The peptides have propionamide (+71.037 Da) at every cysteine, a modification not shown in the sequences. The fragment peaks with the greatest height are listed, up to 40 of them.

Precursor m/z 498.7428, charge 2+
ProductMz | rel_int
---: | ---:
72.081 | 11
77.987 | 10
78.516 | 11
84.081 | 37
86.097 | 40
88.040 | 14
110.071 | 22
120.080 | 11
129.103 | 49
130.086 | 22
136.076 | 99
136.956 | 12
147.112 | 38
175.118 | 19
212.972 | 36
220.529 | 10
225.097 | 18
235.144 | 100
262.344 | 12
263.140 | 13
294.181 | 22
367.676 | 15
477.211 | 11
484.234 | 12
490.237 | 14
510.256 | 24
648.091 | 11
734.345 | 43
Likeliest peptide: YVSHSEFK
Confidence: probable, 95%
Formula: C46H65N11O14 | Intensity explained: 71% | Cleavages seen: 4 of 7 | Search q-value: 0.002 | From protein: Stalled ribosome sensor GCN1 (GCN1, A0A3Q1N191) | Protein positions: 266-273 | Taxon: Bos taurus | Neutral mass: 995.471 Da
What each peak is:
imm. V	72.081
imm. K-17	84.081
imm. H	110.071
imm. F	120.080
y1-18	129.103
y1-17	130.086
imm. Y	136.076
y1	147.112
internal SH	225.097
a2	235.144
b2	263.140
y2	294.181
y6^2+	367.676
y4	510.256
y6	734.345

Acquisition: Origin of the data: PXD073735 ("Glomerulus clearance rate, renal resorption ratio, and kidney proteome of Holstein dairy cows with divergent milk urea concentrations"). The sample derives from Bos taurus. Recorded for this sample: strain: German Holstein; material: kidney cortex and medulla; medium: total mixed ration, 15% crude protein. The digestion used trypsin. Source instrument: Q Exactive HF.